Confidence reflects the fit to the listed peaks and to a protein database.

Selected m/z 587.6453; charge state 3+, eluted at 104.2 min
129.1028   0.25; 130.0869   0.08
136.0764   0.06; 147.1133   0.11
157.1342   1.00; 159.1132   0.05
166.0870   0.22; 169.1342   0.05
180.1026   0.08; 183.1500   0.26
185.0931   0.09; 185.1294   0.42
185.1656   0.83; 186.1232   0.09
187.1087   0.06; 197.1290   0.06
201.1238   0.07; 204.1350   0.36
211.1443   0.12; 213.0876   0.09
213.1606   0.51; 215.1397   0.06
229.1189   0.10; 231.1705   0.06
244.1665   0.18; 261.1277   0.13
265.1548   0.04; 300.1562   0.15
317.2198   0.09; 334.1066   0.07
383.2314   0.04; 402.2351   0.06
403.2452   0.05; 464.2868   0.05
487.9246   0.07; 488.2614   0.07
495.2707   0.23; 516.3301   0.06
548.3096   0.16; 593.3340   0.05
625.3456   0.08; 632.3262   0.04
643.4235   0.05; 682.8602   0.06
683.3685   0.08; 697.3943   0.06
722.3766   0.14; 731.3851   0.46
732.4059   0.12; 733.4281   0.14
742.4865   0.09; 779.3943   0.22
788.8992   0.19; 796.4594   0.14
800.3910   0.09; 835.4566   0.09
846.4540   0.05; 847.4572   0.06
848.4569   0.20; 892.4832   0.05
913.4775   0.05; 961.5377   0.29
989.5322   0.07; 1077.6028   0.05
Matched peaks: 129.1028 = y1-H2O, 130.0869 = y1-NH3, 147.1133 = y1, 157.1342 = a2, 159.1132 = y3 2+, 185.1294 = b2, 186.1232 = y2-H2O, 187.1087 = y2-NH3, 204.1350 = y2, 300.1562 = b3, 317.2198 = y3, 464.2868 = y4, 487.9246 = y13 3+, 488.2614 = y13 3+ M+1, 593.3340 = y5, 625.3456 = y11 2+, 682.8602 = y12 2+, 722.3766 = y6, 731.3851 = y13 2+, 779.3943 = b14 2+, 788.8992 = y14 2+, 835.4566 = y7, 1077.6028 = y9
Match: ALDPDTANKIEEFIGK
Assignment confidence: 99%
Bonds covered: 12 of 15 | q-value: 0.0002 | Stretches of unproven order: A1-L2, T6-A7, N8-K9
Probable co-eluting peptide: RVFITDNFEEMMPK (3+), giving 244.1665 = y2, 403.2452 = b3, 516.3301 = b4, 732.4059 = b6, 846.4540 = b7

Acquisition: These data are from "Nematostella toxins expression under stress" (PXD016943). Species: Nematostella vectensis. The sample was digested using trypsin. Setup: Q Exactive, HCD.